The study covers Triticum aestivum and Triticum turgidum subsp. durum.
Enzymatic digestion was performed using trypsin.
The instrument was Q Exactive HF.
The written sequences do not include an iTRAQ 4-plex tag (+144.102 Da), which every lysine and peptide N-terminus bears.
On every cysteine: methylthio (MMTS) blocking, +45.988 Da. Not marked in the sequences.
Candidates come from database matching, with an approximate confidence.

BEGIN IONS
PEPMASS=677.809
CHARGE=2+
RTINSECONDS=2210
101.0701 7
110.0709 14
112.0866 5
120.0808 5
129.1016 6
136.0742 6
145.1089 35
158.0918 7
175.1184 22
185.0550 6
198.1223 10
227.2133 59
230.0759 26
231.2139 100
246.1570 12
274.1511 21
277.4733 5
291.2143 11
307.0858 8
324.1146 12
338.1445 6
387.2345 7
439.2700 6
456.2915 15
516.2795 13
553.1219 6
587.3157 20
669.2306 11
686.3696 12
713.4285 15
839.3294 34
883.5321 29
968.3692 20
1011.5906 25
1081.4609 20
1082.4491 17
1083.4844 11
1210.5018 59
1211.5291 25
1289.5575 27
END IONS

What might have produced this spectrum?
ELEAVSEECR
Estimated probability: 0.99

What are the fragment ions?
m/z 112.0866: imm. R-NH3
m/z 145.1089: whole tag
m/z 158.0918: y1-NH3
m/z 175.1184: y1
m/z 246.1570: a1
m/z 274.1511: b1
m/z 307.0858: y2-NH3
m/z 324.1146: y2
m/z 387.2345: b2
m/z 516.2795: b3
m/z 587.3157: b4
m/z 669.2306: y5
m/z 839.3294: y7
m/z 968.3692: y8
m/z 1081.4609: y9

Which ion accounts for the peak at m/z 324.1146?
The ion y2 gives the peak at m/z 324.1146; it corresponds to the last 2 residues (CR), charge 1+.